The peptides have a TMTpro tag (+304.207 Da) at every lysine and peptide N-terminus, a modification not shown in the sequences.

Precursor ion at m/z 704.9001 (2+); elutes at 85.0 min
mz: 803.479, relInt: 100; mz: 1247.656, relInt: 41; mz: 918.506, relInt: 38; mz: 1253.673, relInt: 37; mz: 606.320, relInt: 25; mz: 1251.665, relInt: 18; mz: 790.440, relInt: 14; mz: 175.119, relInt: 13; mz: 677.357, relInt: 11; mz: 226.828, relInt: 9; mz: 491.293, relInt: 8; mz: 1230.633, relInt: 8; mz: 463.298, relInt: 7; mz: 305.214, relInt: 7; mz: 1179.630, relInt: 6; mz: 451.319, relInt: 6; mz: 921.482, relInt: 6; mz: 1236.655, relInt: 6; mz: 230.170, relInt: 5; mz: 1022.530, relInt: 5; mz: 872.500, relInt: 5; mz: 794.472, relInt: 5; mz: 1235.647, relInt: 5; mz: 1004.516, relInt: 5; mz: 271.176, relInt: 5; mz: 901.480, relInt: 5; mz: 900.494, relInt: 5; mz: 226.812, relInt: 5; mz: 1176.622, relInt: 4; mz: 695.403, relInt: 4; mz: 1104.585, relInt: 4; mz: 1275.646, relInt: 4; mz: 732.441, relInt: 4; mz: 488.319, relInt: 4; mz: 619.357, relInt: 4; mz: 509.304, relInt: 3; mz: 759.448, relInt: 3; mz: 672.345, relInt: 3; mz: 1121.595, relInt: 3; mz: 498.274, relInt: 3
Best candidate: WN[+0.9840]AIMTVLR
Reliability: almost certain
Modified residues: deamidation on N2; Molecular formula: C58[13C]7H106N14[15N]2O16S; Monoisotopic mass: 1407.7869 Da; Error: -0.9 ppm; Explained intensity: 59%; Backbone bonds with an ion: 8 of 8; Neutral mass: 1407.786 Da; Order taken from the database: none
Peak assignments: 175.12 [y1], 488.32 [y4], 619.36 [y5], 732.44 [y6], 803.48 [y7], 918.51 [y8], 491.29 [b1], 606.32 [b2], 677.36 [b3], 790.44 [b4], 921.48 [b5], 1022.53 [b6], 1121.60 [b7], 271.18 [y2-NH3], 900.49 [y8-H2O], 901.48 [y8-NH3], 1004.52 [b6-H2O], 463.30 [a1], 305.21 [tag ion]

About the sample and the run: Digestion: trypsin. The spectra were recorded on Orbitrap Fusion Lumos.